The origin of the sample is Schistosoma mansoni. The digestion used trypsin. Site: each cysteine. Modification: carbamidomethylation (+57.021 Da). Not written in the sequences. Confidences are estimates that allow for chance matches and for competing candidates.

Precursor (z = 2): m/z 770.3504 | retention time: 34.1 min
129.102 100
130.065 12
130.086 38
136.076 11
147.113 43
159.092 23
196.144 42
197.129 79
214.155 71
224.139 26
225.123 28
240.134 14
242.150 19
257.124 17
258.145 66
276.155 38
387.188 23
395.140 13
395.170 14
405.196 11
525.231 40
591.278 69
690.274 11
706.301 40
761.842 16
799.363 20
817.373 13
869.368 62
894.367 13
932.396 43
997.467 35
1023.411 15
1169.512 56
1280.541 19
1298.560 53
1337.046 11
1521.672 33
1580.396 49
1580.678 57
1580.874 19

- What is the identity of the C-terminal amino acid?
  That is lysine (K).

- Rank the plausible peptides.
  QLEGDKYDWEEK
Match probability: 0.99

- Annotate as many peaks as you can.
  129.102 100 y1-H2O
130.065 12 ?
130.086 38 y1-NH3
136.076 11 imm Y
147.113 43 y1
159.092 23 imm W
196.144 42 ?
197.129 79 ?
214.155 71 a2
224.139 26 b2-H2O
225.123 28 b2-NH3
240.134 14 ?
242.150 19 b2
257.124 17 ?
258.145 66 y2-H2O
276.155 38 y2
387.188 23 y3-H2O
395.140 13 ?
395.170 14 ?
405.196 11 y3
525.231 40 b5-H2O
591.278 69 y4
690.274 11 ?
706.301 40 y5
761.842 16 p-NH3++
799.363 20 ?
817.373 13 b7-NH3
869.368 62 y6
894.367 13 ?
932.396 43 b8-NH3
997.467 35 y7
1023.411 15 ?
1169.512 56 y9
1280.541 19 y10-H2O
1298.560 53 y10
1337.046 11 ?
1521.672 33 ?
1580.396 49 ?
1580.678 57 ?
1580.874 19 ?

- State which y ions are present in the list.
  y1, y2, y3, y4, y5, y6, y7, y9 and y10.

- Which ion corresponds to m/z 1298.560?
  The peak at m/z 1298.560 comes from y10, that is, the last 10 residues (EGDKYDWEEK), charge 1+.